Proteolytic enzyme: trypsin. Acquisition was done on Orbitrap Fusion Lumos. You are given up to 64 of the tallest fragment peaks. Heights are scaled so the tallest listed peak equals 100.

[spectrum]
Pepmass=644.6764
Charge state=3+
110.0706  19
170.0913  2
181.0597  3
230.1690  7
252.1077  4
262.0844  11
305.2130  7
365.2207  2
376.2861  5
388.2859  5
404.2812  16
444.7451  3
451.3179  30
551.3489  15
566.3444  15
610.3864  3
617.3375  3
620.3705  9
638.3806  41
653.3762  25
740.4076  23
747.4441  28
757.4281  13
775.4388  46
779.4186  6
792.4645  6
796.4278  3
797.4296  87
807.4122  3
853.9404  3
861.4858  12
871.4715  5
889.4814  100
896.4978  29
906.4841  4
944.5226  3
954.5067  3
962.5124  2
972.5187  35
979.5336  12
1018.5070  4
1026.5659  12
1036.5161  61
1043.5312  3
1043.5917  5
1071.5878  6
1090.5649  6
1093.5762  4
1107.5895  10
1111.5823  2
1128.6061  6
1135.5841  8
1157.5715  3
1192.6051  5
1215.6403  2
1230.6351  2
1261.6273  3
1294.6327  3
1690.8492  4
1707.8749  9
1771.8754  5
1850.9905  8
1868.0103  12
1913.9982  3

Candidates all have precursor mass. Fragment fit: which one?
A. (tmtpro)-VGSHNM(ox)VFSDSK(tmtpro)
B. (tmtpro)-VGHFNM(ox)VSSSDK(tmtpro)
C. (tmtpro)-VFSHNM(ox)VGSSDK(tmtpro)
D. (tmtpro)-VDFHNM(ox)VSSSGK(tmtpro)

Option C.

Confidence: secure, 99%
Ion assignments:
- 451.32: y1
- 566.34: y2
- 653.38: y3
- 740.41: y4
- 797.43: y5
- 896.50: y6
- 1043.53: y7
- 1157.57: y8
- 1294.63: y9
- 404.28: b1
- 551.35: b2
- 638.38: b3
- 775.44: b4
- 889.48: b5
- 1036.52: b6
- 1135.58: b7
- 1192.61: b8
- 779.42: y5-H2O
- 979.53: y7-CH4SO
- 1093.58: y8-CH4SO
- 1230.64: y9-CH4SO
- 620.37: b3-H2O
- 757.43: b4-H2O
- 871.47: b5-H2O
- 972.52: b6-CH4SO
- 1018.51: b6-H2O
- 1071.59: b7-CH4SO
- 1128.61: b8-CH4SO
- 1215.64: b9-CH4SO
- 1261.63: b9-H2O
- 376.29: a1
- 610.39: a3
- 747.44: a4
- 861.49: a5
- 1107.59: a7
- 252.11: HN internal
- 262.08: NM(ox) internal
- 110.07: imm H
- 305.21: whole tag